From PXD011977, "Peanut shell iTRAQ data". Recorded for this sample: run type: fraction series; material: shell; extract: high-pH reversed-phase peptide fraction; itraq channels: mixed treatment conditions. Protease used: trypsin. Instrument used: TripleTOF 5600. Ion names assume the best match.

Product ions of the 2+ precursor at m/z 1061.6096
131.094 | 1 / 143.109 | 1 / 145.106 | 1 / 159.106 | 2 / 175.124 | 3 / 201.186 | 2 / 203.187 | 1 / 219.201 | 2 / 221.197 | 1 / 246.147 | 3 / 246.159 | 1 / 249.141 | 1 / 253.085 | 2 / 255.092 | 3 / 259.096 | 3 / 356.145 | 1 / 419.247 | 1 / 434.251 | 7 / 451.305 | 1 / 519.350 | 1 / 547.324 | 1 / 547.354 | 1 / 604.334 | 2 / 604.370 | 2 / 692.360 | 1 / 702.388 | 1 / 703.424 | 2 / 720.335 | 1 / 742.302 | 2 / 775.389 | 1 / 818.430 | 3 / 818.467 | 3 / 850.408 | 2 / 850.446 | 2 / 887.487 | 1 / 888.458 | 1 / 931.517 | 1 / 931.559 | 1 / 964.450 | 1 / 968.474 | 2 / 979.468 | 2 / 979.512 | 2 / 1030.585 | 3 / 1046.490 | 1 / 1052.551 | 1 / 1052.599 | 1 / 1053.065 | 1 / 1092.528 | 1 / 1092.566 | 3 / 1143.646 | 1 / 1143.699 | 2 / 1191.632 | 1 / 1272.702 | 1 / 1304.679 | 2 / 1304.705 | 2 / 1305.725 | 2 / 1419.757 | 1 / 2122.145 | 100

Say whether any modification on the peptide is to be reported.
Yes, an iTRAQ 8-plex tag on the N-terminus.

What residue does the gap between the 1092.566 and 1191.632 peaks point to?
The separation is 99.066, consistent with valine (V) at residue mass 99.068.

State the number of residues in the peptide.
17 amino acid residues.

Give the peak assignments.
434.251: b1, 519.350: a2, 604.370: b3, 692.360: y6, 703.424: b4, 818.467: b5, 850.446: y8, 931.559: b6, 979.468: y9, 1052.599: parent-H2O++, 1053.065: parent-NH3++, 1092.566: y10, 1143.699: b8, 1191.632: y11, 1304.705: y12, 1419.757: y13

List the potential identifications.
(itraq8)-ELGVDLVIEGTGVFVDR
Estimated confidence: 99%

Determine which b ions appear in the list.
b1, b3, b4, b5, b6 and b8.

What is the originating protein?
Glyceraldehyde-3-phosphate dehydrogenase (F8UX79), residues 158 to 174 (not unique: other genes encoding it, 1).

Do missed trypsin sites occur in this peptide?
No missed sites.